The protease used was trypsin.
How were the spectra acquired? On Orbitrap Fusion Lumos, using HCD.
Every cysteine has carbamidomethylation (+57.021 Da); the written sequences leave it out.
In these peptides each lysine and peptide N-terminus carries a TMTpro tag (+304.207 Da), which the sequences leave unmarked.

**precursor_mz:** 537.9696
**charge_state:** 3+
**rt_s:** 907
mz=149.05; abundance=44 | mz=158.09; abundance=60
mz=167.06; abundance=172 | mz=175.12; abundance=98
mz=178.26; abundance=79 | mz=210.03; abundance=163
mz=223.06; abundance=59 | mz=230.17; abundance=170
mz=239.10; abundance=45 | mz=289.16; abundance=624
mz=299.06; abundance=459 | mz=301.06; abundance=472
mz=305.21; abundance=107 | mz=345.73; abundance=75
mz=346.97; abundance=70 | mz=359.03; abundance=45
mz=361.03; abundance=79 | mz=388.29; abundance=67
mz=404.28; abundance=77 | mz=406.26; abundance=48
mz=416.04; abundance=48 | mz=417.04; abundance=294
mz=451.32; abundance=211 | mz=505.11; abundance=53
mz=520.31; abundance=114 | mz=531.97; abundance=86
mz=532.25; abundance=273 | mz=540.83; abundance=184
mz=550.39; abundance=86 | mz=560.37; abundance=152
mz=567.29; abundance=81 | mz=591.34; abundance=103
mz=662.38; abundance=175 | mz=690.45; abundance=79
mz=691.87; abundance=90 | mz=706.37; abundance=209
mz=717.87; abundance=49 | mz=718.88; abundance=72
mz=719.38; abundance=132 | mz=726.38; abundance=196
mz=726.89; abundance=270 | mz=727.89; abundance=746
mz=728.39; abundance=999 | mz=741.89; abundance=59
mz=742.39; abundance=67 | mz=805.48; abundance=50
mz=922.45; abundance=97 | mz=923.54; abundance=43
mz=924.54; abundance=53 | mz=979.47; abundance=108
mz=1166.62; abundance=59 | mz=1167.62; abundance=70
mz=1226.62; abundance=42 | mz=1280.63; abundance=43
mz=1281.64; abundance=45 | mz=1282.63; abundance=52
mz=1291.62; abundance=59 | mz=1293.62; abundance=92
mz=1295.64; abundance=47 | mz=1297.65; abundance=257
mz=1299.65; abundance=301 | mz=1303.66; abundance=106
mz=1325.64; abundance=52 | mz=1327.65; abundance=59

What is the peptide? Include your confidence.
VEKDQDGGR, 0.95

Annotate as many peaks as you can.
y1 175.12
y3 289.16
y5 532.25
b1 404.28
b4^2 540.83
b6^2 662.38
y1-NH3 158.09
precursor-H2O^3 531.97
whole tag 305.21

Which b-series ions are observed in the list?
b1, b4 and b6.

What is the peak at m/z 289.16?
m/z 289.16: y3, the last 3 residues (GGR), charge 1+.

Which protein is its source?
Small ribosomal subunit protein eS19 (Rps19, Q9CZX8), residues 113 to 121.